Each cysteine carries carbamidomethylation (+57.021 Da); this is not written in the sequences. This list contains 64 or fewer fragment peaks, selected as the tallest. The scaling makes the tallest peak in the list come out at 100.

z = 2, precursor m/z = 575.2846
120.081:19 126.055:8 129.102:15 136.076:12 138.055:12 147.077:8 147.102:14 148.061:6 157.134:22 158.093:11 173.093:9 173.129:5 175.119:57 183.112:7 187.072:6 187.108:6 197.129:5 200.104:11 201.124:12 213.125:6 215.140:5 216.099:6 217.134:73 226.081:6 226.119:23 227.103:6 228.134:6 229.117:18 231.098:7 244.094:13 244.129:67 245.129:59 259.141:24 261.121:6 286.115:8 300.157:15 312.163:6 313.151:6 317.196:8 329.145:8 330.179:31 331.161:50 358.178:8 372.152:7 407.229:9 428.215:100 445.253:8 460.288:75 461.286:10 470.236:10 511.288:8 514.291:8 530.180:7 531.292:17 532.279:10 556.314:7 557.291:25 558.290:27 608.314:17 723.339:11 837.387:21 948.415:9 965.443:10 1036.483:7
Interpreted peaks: y1 +R at 175.12; y3 +AA at 317.20; y4 +Q at 445.25; y5 +Y at 608.31; y6 +D at 723.34; y7 +N at 837.39; y8 +Q at 965.44; y9 +A at 1036.48; y1-NH3 at 158.09; y8-NH3 at 948.42; a2 at 157.13; Imm-Y at 136.08
Peptide: LAQNDYQAAR
P(correct): 99%
Modifications: none; Chemical formula: C48H76N16O17; Matched intensity: 17%; Cleavages seen: 8 of 9; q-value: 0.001; Residues whose order the peaks leave open: none

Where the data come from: Peptides were produced with trypsin as the protease. For these measurements the instrument was Orbitrap Exploris 240 and fragmentation was done by HCD.